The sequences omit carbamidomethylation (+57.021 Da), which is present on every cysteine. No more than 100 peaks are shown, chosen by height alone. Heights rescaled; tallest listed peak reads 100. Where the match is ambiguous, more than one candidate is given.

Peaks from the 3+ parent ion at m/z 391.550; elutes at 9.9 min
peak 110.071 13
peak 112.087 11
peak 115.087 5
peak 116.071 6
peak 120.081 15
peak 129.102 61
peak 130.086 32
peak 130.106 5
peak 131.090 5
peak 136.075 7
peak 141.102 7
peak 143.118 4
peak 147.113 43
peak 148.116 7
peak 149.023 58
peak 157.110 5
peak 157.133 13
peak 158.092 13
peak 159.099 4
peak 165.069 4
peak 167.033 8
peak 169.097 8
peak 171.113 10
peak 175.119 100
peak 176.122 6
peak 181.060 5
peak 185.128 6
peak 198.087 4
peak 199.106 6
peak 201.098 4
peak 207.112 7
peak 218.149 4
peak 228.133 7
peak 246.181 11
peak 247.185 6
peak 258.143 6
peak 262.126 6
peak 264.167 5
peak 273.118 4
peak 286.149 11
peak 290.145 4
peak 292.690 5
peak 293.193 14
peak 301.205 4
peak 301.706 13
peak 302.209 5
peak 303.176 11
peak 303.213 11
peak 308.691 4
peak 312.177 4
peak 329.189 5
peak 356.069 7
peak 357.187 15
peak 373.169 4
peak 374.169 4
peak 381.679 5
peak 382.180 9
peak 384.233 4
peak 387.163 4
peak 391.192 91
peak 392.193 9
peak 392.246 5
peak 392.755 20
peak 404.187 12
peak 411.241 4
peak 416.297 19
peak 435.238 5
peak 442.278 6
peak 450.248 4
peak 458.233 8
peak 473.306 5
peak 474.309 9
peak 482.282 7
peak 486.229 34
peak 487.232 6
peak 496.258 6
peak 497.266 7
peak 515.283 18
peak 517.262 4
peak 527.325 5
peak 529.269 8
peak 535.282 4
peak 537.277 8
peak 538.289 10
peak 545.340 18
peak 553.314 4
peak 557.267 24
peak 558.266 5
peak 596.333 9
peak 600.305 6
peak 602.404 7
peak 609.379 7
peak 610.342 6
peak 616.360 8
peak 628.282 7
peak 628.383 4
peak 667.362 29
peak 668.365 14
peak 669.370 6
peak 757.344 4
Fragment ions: 175.12 = y1, 486.23 = b4, 557.27 = b5, 416.30 = y3, 545.34 = y4, 357.19 = b3, 158.09 = y1-NH3, 112.09 = imm(R-NH3), 303.21 = y2, 286.15 = b2, 529.27 = a5, 458.23 = a4, 487.23 = b4+i, 176.12 = y1+i, 527.33 = y4-H2O, 329.19 = a3, 264.17 = y4-H2O^2, 558.27 = b5+i, 757.34 = b7, 308.69 = y5^2
Matches:
1. REAEAAELKR (0.99)
Chemical formula: C48H85N17O17; Calculated mass: 1171.6309 Da; Intensity explained: 27%; Bonds covered: 8 of 9; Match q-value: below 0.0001; Measured neutral mass: 1171.628 Da

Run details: Protein cleavage by trypsin. Spectra were acquired by HCD fragmentation; the instrument was Q Exactive.